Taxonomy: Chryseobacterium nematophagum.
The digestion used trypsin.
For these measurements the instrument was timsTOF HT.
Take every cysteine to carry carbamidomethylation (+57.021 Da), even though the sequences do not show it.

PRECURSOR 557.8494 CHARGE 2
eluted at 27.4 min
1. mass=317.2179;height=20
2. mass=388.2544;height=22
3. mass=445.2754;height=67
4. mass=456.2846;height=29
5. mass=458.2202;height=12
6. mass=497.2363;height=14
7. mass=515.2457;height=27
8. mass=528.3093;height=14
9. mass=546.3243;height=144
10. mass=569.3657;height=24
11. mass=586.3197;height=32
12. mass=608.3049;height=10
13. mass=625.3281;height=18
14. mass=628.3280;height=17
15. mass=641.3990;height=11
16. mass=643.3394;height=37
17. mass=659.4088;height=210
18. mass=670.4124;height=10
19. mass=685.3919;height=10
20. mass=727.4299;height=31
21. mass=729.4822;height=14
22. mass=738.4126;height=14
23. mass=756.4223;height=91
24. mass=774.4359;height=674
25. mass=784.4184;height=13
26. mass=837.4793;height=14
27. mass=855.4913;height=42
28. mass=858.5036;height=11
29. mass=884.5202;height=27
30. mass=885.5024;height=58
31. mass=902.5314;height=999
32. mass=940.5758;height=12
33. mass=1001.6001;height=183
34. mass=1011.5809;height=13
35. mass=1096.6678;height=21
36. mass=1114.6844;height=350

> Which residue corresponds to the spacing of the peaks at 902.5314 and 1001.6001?
Taking the difference yields 99.0687, in agreement with valine (V), residue mass 99.0684.

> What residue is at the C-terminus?
K = lysine.

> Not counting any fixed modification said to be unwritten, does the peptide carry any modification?
None to report.

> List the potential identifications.
1) LVKDLTGAGLK (0.99)

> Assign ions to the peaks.
902.5314 [y9], 774.4359 [y8], 1114.6844 [p], 659.4088 [y7], 1001.6001 [y10], 546.3243 [y6], 756.4223 [y8-H2O], 445.2754 [y5], 885.5024 [y9-NH3], 855.4913 [b9], 727.4299 [b7], 456.2846 [b4], 884.5202 [y9-H2O], 569.3657 [b5], 388.2544 [y4], 317.2179 [y3], 837.4793 [b9-H2O], 528.3093 [y6-H2O], 641.3990 [y7-H2O], 670.4124 [b6]

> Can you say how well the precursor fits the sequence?
+7.6 ppm, based on a calculated m/z of 557.8452.

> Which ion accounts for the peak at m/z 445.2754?
m/z 445.2754 is identified as y5, representing the last 5 residues (GAGLK), charge 1+.

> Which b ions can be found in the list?
b4, b5, b6, b7 and b9.